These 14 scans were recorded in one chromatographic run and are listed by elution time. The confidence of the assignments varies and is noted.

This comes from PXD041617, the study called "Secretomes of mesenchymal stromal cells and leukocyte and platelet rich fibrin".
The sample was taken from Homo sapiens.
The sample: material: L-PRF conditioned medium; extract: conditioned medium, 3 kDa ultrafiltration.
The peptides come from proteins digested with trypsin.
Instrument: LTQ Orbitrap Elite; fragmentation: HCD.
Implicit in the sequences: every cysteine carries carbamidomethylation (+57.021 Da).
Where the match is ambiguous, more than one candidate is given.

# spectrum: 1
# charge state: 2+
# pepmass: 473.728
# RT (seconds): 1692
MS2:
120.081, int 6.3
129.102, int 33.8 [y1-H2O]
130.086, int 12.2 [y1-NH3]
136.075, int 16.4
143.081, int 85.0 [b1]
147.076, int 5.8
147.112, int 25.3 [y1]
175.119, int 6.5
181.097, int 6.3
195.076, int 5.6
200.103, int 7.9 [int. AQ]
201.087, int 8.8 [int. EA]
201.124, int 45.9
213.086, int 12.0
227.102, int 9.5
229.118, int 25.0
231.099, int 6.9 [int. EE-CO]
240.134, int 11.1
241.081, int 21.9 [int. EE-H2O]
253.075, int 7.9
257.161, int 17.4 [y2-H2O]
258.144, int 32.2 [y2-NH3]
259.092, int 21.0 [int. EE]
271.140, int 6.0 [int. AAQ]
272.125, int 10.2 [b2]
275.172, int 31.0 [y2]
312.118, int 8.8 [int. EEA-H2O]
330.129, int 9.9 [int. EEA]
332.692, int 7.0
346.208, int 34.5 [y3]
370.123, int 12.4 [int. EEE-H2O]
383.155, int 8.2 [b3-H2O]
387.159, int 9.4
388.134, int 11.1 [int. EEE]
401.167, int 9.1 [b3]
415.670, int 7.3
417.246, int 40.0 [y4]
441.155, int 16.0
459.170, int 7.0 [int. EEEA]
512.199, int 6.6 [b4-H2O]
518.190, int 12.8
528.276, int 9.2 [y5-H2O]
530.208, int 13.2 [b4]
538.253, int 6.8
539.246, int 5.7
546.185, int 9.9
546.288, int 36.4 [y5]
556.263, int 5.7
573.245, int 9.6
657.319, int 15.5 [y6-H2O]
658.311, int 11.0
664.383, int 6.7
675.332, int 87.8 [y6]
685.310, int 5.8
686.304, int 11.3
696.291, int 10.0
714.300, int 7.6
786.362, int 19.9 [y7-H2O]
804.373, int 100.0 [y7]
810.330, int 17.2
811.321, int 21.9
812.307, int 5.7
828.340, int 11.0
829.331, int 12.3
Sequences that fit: {"[+43.0058]-VEEEAAQK": "probable"}
Molecular formula: C38H63N11O17
Source protein: Myosin-9 (MYH9, P35579)
Measured neutral mass: 945.441 Da

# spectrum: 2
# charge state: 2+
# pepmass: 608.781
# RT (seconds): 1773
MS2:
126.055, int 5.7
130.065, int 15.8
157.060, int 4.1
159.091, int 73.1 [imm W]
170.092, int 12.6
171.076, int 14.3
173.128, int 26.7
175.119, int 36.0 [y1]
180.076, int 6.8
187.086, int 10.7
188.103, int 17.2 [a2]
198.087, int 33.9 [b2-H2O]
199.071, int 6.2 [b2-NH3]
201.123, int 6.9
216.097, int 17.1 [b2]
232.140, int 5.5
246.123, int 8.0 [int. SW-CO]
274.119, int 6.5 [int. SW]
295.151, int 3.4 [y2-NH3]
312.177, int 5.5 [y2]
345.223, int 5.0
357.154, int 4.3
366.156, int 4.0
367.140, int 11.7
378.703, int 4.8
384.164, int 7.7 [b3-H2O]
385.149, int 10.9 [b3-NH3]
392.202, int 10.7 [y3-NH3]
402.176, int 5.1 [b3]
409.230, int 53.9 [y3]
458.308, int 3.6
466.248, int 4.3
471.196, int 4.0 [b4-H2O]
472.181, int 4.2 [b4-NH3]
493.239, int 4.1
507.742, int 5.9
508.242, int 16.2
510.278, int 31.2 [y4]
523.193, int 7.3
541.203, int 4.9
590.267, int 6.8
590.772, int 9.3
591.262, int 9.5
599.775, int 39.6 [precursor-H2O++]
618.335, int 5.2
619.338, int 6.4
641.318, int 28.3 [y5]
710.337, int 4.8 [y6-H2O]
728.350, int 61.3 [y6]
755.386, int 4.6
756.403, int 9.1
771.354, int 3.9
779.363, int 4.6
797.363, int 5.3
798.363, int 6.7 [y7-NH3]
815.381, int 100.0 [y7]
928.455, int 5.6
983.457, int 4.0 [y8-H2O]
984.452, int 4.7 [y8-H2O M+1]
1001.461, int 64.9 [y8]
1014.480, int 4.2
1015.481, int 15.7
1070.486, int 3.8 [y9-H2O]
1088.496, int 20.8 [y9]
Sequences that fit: {"QSWSSMTPHR": "confident"}
Molecular formula: C51H77N17O16S
Measured neutral mass: 1215.547 Da

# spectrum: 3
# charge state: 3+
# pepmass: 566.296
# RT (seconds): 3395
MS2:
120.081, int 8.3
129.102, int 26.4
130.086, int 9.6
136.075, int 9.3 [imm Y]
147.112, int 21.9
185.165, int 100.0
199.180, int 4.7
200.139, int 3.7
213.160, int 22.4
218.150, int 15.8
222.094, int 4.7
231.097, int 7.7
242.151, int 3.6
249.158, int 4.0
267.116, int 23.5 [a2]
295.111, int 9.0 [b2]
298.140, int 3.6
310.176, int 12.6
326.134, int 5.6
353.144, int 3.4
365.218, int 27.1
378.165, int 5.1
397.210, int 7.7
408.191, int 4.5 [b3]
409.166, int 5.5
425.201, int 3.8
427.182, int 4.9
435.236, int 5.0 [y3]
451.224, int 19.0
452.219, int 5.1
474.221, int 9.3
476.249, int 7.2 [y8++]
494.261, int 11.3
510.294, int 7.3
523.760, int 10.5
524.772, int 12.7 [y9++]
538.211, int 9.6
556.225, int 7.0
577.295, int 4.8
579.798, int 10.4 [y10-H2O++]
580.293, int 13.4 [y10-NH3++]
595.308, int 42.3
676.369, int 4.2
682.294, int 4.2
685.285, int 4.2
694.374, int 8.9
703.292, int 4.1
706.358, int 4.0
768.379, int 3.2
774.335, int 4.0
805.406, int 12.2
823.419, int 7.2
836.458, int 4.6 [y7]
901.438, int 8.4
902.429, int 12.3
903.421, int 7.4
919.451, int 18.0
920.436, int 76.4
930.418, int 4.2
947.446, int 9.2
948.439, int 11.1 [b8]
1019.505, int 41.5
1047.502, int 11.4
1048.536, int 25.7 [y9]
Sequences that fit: {"MYLIQPDSSVKPYR": "confident"}
Molecular formula: C77H121N19O22S
Source protein: Fibrinogen beta chain (FGB, P02675)
Measured neutral mass: 1695.866 Da

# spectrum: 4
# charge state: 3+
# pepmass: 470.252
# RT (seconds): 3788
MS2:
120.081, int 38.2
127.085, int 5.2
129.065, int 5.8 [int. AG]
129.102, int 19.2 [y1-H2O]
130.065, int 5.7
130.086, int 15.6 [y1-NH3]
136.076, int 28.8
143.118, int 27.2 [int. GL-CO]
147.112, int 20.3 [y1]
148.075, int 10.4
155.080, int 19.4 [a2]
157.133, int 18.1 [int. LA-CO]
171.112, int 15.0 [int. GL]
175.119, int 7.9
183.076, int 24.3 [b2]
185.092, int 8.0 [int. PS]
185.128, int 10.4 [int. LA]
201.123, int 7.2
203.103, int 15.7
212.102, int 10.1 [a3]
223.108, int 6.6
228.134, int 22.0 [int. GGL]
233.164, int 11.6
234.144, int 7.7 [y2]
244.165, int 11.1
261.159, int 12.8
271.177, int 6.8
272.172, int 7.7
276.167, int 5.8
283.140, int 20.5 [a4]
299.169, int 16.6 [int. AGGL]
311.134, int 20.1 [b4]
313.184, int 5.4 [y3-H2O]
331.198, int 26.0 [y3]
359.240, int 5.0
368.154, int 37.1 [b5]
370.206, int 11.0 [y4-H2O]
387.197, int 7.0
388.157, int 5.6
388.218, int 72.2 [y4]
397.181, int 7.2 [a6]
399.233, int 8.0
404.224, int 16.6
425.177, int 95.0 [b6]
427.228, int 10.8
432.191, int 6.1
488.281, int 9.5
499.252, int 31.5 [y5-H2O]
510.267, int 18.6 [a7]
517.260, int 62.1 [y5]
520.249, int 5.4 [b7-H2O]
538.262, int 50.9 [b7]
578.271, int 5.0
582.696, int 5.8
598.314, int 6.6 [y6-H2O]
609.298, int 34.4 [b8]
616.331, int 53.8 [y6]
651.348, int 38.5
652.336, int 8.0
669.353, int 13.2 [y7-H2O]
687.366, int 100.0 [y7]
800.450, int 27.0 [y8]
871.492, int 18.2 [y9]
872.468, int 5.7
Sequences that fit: {"[-18.0106]-EAGAGGLAIAVEGPSK": "likely"}
Measured neutral mass: 1407.734 Da

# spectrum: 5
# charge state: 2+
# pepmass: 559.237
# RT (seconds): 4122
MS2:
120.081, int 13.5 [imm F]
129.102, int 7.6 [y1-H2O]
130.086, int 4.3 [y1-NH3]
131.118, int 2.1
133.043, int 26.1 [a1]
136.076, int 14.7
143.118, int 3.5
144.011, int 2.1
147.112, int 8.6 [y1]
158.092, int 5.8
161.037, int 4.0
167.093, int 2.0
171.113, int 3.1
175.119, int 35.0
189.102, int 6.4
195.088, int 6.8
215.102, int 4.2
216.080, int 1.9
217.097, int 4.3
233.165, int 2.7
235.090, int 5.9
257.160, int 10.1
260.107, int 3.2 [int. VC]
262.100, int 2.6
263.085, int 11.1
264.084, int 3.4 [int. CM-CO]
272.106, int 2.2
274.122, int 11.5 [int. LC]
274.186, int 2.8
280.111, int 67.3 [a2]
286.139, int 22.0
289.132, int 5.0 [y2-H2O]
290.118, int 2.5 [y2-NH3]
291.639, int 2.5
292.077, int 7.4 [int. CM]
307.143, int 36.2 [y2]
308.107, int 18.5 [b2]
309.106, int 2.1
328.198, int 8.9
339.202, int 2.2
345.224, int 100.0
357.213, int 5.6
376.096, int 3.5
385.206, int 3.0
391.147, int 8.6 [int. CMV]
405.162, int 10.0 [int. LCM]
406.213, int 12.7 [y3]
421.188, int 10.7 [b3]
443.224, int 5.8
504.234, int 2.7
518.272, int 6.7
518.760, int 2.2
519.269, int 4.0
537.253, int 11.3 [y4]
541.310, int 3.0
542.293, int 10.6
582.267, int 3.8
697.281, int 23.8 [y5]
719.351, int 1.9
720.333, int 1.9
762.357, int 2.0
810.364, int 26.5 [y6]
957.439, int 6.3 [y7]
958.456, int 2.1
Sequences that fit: {"CFLCMVCK": "confident"}
Molecular formula: C46H76N12O12S4
Source protein: Cysteine and glycine-rich protein 1 (CSRP1, P21291)
Measured neutral mass: 1116.459 Da

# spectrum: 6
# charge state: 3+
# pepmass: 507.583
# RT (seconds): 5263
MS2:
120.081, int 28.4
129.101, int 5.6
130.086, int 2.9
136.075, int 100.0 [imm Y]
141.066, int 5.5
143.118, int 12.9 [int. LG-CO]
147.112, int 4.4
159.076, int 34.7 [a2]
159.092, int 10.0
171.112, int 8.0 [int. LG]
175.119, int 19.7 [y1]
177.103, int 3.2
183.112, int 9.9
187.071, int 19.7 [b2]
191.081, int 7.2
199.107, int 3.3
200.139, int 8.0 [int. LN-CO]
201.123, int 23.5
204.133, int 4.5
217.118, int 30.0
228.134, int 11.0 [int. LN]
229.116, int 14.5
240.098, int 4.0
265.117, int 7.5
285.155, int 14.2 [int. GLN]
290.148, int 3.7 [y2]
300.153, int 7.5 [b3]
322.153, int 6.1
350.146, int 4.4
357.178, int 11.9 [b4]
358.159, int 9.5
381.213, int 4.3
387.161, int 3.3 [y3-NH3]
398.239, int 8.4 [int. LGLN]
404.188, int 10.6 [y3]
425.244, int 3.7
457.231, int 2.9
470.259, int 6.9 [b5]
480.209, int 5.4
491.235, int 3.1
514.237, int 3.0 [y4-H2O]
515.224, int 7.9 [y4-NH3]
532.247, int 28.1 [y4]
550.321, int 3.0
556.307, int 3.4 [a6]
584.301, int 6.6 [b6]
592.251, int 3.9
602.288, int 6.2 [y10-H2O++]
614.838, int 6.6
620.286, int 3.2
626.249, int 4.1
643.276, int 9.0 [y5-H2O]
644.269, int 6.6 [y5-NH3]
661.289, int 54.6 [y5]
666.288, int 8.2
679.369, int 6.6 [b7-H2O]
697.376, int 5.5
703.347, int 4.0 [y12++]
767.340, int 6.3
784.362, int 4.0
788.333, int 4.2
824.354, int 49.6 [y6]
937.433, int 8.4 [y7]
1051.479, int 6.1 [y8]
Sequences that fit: {"DALGLNIYEQNDR": "confident"}
Molecular formula: C64H101N19O24
Source protein: Moesin (MSN, P26038)
Measured neutral mass: 1519.727 Da

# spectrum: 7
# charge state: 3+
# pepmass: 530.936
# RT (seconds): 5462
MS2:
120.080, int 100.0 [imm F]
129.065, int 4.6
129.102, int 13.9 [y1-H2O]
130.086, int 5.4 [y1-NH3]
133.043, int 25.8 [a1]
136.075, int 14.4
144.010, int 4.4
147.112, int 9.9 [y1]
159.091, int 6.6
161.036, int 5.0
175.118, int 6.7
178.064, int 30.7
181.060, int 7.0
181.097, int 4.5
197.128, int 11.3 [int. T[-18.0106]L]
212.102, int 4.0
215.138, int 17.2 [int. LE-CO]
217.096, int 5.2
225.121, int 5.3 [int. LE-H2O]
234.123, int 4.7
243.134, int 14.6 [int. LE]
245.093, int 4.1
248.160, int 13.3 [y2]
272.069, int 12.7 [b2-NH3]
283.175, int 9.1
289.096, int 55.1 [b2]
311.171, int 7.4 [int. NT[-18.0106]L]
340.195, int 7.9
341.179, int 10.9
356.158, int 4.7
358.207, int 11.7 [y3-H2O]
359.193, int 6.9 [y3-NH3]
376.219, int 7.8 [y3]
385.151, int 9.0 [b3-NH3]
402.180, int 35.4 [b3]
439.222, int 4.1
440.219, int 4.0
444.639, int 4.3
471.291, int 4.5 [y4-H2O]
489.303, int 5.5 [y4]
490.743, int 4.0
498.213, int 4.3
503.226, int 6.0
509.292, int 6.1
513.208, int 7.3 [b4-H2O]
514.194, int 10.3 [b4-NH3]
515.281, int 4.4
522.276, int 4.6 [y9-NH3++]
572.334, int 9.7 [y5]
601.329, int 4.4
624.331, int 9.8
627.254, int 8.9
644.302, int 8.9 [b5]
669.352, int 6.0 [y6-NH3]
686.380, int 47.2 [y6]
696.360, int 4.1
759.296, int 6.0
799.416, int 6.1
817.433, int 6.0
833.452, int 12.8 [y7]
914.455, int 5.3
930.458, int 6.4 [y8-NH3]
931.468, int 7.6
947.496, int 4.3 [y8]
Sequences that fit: {"CQLEINFNT[-18.0106]LQTK": "probable"}
Molecular formula: C69H111N19O22S
Measured neutral mass: 1589.786 Da

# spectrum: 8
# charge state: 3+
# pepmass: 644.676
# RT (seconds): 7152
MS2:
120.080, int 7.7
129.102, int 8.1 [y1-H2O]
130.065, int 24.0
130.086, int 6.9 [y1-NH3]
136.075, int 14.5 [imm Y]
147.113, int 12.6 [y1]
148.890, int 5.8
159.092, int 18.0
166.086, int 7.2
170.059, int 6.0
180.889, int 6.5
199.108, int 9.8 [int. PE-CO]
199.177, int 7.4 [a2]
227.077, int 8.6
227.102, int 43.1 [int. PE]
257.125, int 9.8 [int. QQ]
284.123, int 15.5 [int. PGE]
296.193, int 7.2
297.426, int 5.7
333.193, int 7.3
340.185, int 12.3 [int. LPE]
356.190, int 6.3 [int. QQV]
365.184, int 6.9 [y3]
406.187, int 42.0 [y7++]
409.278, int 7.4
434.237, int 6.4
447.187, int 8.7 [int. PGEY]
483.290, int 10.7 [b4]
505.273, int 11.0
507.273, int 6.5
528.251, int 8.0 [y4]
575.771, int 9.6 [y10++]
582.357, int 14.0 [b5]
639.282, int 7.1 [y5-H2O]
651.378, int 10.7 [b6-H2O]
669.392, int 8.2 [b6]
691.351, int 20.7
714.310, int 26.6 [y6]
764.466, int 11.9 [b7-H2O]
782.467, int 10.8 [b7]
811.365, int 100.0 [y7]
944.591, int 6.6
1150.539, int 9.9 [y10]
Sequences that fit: {"LLQQVSLPELPGEYSMK": "confident"}
Molecular formula: C87H142N20O27S
Source protein: Alpha-2-macroglobulin (A2M, P01023)
Measured neutral mass: 1931.006 Da

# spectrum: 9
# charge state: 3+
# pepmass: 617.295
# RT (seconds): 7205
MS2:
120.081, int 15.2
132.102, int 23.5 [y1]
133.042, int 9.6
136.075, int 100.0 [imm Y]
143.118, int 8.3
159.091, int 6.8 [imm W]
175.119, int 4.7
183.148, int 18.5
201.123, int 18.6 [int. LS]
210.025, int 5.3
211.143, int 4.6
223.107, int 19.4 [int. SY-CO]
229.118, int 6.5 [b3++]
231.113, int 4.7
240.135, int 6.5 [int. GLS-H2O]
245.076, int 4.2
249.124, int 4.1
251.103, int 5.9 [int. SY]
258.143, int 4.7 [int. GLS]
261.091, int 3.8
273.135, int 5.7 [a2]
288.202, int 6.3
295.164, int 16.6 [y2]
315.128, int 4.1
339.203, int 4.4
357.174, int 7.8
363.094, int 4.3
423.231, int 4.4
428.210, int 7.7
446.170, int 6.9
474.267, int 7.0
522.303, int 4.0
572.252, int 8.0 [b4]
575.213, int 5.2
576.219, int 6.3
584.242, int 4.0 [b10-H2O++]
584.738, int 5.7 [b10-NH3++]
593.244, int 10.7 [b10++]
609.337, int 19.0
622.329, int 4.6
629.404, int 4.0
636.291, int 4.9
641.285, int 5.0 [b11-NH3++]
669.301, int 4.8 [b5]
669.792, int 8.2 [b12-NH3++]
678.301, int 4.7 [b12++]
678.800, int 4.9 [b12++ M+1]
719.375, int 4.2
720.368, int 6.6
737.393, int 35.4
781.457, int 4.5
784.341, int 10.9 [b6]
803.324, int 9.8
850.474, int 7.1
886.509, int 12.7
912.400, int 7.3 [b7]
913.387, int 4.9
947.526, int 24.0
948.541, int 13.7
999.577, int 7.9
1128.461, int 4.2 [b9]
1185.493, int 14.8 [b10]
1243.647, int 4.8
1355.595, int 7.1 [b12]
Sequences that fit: {"NWRDPDQTDGLGLSYL": "confident"}
Molecular formula: C81H120N22O28
Source protein: Gelsolin (GSN, P06396)
Measured neutral mass: 1848.863 Da

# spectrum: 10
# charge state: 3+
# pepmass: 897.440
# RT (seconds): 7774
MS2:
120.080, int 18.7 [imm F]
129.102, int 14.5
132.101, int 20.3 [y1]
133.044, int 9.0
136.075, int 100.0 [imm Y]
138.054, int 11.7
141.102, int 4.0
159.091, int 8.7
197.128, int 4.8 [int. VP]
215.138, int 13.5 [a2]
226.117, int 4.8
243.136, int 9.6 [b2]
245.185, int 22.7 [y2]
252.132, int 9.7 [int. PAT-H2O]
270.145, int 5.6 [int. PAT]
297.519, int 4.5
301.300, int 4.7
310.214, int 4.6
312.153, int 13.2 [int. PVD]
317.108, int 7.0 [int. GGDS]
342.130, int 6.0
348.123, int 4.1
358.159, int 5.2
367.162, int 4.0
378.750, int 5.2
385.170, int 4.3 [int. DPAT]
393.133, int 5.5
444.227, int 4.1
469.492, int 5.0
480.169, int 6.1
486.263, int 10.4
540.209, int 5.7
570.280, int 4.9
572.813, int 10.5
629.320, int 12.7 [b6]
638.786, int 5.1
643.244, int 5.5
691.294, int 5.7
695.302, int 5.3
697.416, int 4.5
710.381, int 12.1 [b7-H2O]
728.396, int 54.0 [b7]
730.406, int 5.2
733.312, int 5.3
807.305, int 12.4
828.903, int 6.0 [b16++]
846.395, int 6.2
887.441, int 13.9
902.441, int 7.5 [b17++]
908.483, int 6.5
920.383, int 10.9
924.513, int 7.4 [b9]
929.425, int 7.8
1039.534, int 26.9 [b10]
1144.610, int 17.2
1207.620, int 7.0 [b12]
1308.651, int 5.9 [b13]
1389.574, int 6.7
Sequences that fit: {"IEGSNKVPVDPATYGQFYGGDSYII": "probable"}
Molecular formula: C123H180N28O40
Source protein: Gelsolin (GSN, P06396)
Measured neutral mass: 2689.298 Da

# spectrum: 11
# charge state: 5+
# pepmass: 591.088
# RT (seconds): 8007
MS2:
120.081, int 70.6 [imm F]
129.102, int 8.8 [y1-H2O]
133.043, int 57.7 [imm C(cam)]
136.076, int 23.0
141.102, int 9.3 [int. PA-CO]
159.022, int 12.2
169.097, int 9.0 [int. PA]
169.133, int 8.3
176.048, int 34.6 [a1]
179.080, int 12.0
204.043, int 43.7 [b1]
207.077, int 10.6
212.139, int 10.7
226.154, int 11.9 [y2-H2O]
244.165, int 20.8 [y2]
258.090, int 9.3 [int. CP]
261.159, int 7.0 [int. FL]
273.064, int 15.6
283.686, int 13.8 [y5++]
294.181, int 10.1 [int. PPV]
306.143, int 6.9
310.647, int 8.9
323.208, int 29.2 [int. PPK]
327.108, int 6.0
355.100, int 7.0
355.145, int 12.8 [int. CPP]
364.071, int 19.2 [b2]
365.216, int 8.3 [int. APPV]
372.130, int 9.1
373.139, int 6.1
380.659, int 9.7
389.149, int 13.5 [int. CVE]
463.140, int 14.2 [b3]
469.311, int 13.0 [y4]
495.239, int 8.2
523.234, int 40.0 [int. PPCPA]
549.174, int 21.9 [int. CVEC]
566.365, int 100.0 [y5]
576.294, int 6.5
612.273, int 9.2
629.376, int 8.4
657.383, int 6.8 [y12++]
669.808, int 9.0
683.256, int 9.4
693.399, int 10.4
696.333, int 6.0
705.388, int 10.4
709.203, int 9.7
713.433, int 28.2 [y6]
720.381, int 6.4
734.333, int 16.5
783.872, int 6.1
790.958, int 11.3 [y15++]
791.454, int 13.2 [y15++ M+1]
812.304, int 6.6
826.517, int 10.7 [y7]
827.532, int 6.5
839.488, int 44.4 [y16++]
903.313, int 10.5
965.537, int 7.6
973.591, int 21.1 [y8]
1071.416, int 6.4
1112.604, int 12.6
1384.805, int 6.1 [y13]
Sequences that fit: {"[+43.0058]-CCVECPPCPAPPVAGPSVFLFPPKPK": "probable"}
Molecular formula: C133H203N33O35S4
Source protein: Immunoglobulin heavy constant gamma 2 (IGHG2, P01859)
Measured neutral mass: 2950.404 Da

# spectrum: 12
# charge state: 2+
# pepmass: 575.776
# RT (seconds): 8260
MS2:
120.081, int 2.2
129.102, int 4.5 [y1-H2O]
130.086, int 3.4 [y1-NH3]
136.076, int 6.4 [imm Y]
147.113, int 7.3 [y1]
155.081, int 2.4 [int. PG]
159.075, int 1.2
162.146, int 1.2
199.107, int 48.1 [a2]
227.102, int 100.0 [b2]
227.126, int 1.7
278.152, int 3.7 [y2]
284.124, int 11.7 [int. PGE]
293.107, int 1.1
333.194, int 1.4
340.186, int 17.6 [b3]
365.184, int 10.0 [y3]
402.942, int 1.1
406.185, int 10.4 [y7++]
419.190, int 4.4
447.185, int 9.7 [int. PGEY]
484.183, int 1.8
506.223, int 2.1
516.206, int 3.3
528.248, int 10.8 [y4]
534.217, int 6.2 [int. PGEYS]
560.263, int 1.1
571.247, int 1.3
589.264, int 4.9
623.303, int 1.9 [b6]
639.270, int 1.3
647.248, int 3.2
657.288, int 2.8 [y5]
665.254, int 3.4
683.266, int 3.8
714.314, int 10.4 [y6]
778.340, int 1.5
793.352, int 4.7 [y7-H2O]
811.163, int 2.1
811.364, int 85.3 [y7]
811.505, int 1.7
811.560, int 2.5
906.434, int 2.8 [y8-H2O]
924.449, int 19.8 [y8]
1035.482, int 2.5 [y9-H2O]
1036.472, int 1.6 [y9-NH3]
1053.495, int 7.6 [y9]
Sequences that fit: {"PELPGEYSMK": "confident"}
Molecular formula: C51H79N11O17S
Source protein: Alpha-2-macroglobulin (A2M, P01023)
Measured neutral mass: 1149.537 Da

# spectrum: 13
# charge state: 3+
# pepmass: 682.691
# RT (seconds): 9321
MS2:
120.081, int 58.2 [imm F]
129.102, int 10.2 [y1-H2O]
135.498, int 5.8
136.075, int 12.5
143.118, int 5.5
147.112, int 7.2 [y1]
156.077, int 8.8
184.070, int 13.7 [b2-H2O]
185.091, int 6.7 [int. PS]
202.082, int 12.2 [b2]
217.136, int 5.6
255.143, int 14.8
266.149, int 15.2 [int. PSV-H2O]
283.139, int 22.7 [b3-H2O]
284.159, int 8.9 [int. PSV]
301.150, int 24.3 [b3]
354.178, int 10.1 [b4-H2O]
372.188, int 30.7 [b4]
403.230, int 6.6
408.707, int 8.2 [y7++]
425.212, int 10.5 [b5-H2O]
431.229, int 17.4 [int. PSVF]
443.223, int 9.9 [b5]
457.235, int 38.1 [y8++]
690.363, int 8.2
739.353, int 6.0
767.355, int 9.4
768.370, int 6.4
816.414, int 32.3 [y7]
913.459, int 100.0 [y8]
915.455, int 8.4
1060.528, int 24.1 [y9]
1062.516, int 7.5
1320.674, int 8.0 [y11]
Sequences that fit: {"[+43.0058]-GTVAAPSVFIFPPSDEQLK": "likely"}
Measured neutral mass: 2045.051 Da

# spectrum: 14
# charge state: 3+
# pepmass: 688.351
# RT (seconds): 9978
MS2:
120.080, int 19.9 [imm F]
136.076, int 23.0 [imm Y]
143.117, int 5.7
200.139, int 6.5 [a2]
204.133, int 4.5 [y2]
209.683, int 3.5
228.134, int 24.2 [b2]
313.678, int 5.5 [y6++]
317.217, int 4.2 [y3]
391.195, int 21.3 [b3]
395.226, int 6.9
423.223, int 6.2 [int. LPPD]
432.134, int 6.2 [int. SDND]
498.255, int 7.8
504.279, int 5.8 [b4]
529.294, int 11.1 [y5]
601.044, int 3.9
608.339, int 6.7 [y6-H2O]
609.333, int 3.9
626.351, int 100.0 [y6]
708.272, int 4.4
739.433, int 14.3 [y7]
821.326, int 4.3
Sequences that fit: {"[+43.0058]-ALYLSDNDFEILPPDIGK": "possible"}
Measured neutral mass: 2062.031 Da